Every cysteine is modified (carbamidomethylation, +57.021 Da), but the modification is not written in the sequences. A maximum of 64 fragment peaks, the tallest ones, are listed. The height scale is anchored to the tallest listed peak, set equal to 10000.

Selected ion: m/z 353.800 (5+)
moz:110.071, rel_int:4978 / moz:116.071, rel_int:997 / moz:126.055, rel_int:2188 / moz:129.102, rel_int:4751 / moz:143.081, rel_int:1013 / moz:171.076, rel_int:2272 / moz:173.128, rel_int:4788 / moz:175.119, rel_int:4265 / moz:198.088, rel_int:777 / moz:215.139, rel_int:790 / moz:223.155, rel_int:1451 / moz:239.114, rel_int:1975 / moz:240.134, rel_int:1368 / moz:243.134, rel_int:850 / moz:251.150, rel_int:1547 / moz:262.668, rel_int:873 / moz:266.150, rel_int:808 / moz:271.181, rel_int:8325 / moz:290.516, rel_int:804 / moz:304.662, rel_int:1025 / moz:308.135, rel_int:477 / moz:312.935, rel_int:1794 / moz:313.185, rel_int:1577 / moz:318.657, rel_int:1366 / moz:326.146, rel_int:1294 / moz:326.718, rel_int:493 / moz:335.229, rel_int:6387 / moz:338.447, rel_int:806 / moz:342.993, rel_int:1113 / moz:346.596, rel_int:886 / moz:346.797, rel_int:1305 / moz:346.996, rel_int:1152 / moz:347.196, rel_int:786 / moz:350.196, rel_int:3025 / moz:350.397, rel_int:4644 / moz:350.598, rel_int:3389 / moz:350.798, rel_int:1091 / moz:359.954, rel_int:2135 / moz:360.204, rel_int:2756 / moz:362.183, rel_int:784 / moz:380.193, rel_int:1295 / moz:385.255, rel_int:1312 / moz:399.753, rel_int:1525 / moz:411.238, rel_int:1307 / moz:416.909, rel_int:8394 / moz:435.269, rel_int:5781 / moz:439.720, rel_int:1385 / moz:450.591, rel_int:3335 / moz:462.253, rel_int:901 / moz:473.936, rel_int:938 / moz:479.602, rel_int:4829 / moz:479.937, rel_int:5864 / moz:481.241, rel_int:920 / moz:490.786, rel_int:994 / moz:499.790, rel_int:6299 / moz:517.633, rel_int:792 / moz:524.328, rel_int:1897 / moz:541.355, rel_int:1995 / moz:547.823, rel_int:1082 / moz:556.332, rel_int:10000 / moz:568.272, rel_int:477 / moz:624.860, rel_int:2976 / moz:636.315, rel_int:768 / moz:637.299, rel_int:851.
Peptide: QSLSTHLEAEKPLRR - secure
Mods: none
Explained intensity: 74%
Bond coverage: 10 of 14
Source protein: bMERB domain-containing protein 1 (BMERB1, Q96MC5)
Location: 5-19
Protein's organism: Homo sapiens
Peak labels: 110.071 imm(H), 175.119 y1, 198.088 b2-H2O, 215.139 LE-CO internal, 223.155 HL-CO internal, 239.114 TH internal, 243.134 LE internal, 251.150 HL internal, 262.668 y4-NH3 2+, 271.181 y4 2+, 290.516 y7 3+, 308.135 STH-H2O internal, 318.657 b6-H2O 2+, 326.146 STH internal, 326.718 y5-NH3 2+, 335.229 y5 2+, 350.196 precursor-H2O 5+, 350.397 precursor-NH3 5+, 350.598 precursor-NH3 5+ M+1, 350.798 precursor-NH3 5+ M+2, 362.183 HLE-H2O internal, 380.193 HLE internal, 399.753 y6 2+, 416.909 y10 3+, 435.269 y7 2+, 439.720 b8-H2O 2+, 450.591 y11 3+, 479.602 y12 3+, 479.937 y12 3+ M+1, 481.241 THLE internal, 490.786 y8-H2O 2+, 499.790 y8 2+, 524.328 y4-NH3, 541.355 y4, 547.823 y9-NH3 2+, 556.332 y9 2+, 624.860 y10 2+, 636.315 b6-H2O, 637.299 b6-NH3

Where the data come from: The biological source of the sample is Homo sapiens. Peptides were generated by digestion with trypsin. MS2 fragmentation method: HCD.